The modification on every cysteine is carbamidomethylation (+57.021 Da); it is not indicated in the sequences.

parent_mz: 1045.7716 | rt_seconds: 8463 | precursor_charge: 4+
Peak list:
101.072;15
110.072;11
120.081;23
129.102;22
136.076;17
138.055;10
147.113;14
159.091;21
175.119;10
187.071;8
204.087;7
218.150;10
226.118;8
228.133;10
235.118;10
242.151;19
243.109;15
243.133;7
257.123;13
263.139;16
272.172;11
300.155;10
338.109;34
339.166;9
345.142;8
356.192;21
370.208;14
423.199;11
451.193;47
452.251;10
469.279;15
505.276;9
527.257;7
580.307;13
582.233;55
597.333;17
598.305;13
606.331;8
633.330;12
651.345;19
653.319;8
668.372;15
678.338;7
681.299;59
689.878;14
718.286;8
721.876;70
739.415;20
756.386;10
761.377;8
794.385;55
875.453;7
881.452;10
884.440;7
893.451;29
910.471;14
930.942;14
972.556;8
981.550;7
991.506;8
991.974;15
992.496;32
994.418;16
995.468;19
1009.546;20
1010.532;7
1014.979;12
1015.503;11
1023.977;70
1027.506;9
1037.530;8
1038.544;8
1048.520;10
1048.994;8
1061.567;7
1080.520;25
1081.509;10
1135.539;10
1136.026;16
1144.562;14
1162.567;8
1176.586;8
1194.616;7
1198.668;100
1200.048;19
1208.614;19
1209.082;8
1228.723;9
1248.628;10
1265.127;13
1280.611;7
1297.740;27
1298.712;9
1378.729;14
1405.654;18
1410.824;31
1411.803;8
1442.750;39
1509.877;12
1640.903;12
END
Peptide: QNLLQAAGNVGQASGELLQQIGESDTDPHFQDVLM(+15.99)QLAK
Confidence in the match: 98%
Mods: oxidation on M35; Theoretical neutral mass: 4179.0543 Da; Precursor mass error: +0.7 ppm; Matched intensity: 49%; Cleavages seen: 22 of 38; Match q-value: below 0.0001; Protein match: Talin-1 (Tln1, P26039); Organism: Mus musculus; Neutral mass: 4179.057 Da; Order not fixed by the main ion series: Q1-N2, G8-N9, G11-Q12, A13-E16, L18-Q19, S24-D27, P28-H29, Q31-L34, M35-L37
Fragment annotation: 721.876 = y12++ | 1023.977 = y18++ | 451.193 = int(TDPH) | 1442.750 = y12 | 893.451 = b9-NH3 | 1080.520 = y19++ | 120.081 = immonium F | 129.102 = y1-H2O | 356.192 = b3 | 1009.546 = b10 | 739.415 = b7 | 1200.048 = y21-NH3++ | 995.468 = y17++ | 651.345 = b6-NH3 | 1208.614 = y10 | 597.333 = b5 | 1136.026 = y20-NH3++ | 668.372 = b6 | 991.974 = y18-CH4SO++ | 243.109 = b2 | 469.279 = b4 | 101.072 = a1 | 147.113 = y1 | 910.471 = b9 | 689.878 = y12-CH4SO++ | 370.208 = int(LQQ) | 1144.562 = y20++ | 930.942 = y16++ | 257.123 = int(GQA) | 580.307 = b5-NH3 | 1265.127 = y22++ | 1014.979 = y18-H2O++ | 110.072 = immonium H | 1048.520 = y19-CH4SO++ | 452.251 = b4-NH3 | 1135.539 = y20-H2O++ | 218.150 = y2 | 1248.628 = b13-NH3 | 881.452 = y23+++ | 300.155 = int(GEL) | 339.166 = b3-NH3 | 606.331 = y5 | 345.142 = int(ASGE) | 981.550 = a10 | 1061.567 = y9 | 1194.616 = b12

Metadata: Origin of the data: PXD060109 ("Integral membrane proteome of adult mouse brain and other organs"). Organism: Mus musculus. The protease used was trypsin.